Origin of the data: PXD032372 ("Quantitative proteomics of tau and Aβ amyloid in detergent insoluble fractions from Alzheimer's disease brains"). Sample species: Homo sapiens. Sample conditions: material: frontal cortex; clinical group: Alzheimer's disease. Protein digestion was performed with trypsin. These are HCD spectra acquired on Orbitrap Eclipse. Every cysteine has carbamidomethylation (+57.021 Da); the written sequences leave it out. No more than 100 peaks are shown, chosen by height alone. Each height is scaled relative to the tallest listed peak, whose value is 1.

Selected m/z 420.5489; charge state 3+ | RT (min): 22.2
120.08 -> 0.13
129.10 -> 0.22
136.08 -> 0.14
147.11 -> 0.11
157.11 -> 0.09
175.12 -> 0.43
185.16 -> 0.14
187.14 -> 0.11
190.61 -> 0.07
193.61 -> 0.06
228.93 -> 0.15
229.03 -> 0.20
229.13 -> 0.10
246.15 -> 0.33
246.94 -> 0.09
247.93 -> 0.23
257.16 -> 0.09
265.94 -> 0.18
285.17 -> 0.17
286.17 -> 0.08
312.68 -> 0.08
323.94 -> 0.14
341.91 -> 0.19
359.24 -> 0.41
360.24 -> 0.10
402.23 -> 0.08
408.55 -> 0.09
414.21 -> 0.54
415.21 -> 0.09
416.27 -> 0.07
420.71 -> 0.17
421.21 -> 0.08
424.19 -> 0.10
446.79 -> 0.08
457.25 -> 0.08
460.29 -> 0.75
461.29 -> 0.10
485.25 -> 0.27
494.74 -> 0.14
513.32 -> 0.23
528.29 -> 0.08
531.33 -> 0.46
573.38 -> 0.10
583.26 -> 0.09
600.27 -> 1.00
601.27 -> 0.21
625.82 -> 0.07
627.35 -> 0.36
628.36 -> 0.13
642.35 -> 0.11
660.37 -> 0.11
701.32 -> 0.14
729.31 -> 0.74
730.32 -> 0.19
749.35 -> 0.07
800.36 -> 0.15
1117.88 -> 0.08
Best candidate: RQEADEATLAR
ID confidence: very strong
Alternative assignments: n/a
Modifications: none | Molecular formula: C50H86N18O20 | Theoretical neutral mass: 1258.6266 Da | Error: -1.4 ppm | Matched intensity: 64% | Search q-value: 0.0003 | Protein: Glial fibrillary acidic protein (GFAP, P14136) | Protein's organism: Homo sapiens | Termini: one end was not made by the enzyme | Residues the ladder does not order: R1-Q2
Peak identities:
* 157.11 = y1-H2O+
* 175.12 = y1+
* 229.13 = y2-NH3+
* 246.15 = y2+
* 257.16 = y5-H2O++
* 285.17 = b2+
* 286.17 = internal ATL
* 359.24 = y3+
* 360.24 = y3+ iso1
* 414.21 = b3+
* 415.21 = b3+ iso1
* 457.25 = a4+
* 460.29 = y4+
* 461.29 = y4+ iso1
* 485.25 = b4+
* 513.32 = y5-H2O+
* 531.33 = y5+
* 583.26 = b5-NH3+
* 600.27 = b5+
* 601.27 = b5+ iso1
* 642.35 = y6-H2O+
* 660.37 = y6+
* 701.32 = a6+
* 729.31 = b6+
* 730.32 = b6+ iso1
* 800.36 = b7+